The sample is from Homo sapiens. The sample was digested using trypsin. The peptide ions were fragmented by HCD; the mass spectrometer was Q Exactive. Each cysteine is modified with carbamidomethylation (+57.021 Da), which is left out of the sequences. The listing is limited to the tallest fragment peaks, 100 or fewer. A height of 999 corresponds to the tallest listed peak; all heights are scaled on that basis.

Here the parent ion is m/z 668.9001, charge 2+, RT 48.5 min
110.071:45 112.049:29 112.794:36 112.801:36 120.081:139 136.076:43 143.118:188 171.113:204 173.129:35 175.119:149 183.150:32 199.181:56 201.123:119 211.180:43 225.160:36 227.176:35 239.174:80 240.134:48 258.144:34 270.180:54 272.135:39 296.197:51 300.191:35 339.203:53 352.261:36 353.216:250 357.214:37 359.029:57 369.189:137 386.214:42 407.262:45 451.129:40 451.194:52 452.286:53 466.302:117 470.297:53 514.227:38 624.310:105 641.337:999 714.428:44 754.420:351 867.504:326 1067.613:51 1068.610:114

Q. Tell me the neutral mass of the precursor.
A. Mass (neutral) 1335.786 Da, computed as (m/z − 1.00728) × 2.

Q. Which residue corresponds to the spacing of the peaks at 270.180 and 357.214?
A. Gap of 87.034 observed, consistent with residue mass 87.032 for serine (S).

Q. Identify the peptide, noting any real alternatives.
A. GLVSLLLPSAPNR (prob. 99%)

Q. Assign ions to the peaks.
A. 175.119 [y1]; 386.214 [y3]; 641.337 [y6]; 754.420 [y7]; 867.504 [y8]; 1067.613 [y10]; 171.113 [b2]; 270.180 [b3]; 357.214 [b4]; 470.297 [b5]; 272.135 [y2-NH3]; 369.189 [y3-NH3]; 624.310 [y6-NH3]; 339.203 [b4-H2O]; 452.286 [b5-H2O]; 143.118 [a2]; 173.129 [internal SL-CO]; 199.181 [internal LL-CO]; 201.123 [internal SL]; 227.176 [internal LL]; 300.191 [internal LVS]

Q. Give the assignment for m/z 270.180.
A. That peak, m/z 270.180, is b3: the first 3 residues (GLV), charge 1+.

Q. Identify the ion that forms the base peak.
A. Assignment for m/z 641.337: y6, i.e. the last 6 residues (PSAPNR), charge 1+.

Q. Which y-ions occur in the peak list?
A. y1, y3, y6, y7, y8 and y10.

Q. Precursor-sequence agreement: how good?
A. Theory gives m/z 668.9010; the error is then -1.3 ppm.